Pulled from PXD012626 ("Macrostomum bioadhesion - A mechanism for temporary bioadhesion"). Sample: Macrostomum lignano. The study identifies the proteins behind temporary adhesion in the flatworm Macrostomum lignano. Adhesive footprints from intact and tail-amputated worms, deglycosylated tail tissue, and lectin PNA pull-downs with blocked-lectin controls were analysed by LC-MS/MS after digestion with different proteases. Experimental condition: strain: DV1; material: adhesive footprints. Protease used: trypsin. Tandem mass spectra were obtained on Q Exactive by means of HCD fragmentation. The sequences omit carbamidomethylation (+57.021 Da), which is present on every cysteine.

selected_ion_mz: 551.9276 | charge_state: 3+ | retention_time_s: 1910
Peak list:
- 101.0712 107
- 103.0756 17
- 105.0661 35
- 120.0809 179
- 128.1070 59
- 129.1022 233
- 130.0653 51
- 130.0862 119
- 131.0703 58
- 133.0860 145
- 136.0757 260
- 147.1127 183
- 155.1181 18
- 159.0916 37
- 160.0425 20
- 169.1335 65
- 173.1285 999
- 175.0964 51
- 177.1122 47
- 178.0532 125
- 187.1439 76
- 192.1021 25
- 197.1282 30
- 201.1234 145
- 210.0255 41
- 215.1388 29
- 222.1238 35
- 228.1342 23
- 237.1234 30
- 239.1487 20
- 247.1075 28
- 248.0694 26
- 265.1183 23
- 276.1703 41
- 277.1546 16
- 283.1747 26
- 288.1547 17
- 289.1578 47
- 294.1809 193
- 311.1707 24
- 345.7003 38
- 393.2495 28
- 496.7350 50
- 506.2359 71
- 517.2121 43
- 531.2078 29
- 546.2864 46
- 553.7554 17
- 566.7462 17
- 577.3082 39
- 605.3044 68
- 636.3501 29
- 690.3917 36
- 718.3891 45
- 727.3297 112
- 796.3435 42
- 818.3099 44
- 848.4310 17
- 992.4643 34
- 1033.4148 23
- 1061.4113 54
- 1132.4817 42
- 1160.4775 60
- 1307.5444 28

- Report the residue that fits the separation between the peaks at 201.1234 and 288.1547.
  Difference 87.0313, in line with serine (S) (residue mass 87.0320).

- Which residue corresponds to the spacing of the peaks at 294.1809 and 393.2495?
  That is a gap of 99.0686, so it matches valine (V) (residue mass 99.0684).

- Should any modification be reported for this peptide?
  No, nothing to report.

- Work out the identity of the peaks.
  147.1127 → y1 +K
294.1809 → y2 +F
393.2495 → y3 +V
197.1282 → y3^2
636.3501 → y5 +GW
848.4310 → y7 +PD
546.2864 → y9^2 +SR
727.3297 → y12^2 +SCD
201.1234 → b2 +TV
288.1547 → b3 +S
129.1022 → y1-H2O
130.0862 → y1-NH3
276.1703 → y2-H2O
277.1546 → y2-NH3
173.1285 → a2
248.0694 → int. SC
120.0809 → immonium F
159.0916 → immonium W

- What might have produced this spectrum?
  TVSCDSRPDGWVFK
Probability: 99%

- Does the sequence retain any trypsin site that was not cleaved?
  The peptide contains none.

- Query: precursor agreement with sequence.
  The calculated m/z is 551.9278, so the error is -0.4 ppm.

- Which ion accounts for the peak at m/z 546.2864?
  What appears at m/z 546.2864 is y9^2, namely the last 9 residues (SRPDGWVFK), charge 2+.

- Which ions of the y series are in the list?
  y1, y2, y3, y5, y7, y9 and y12.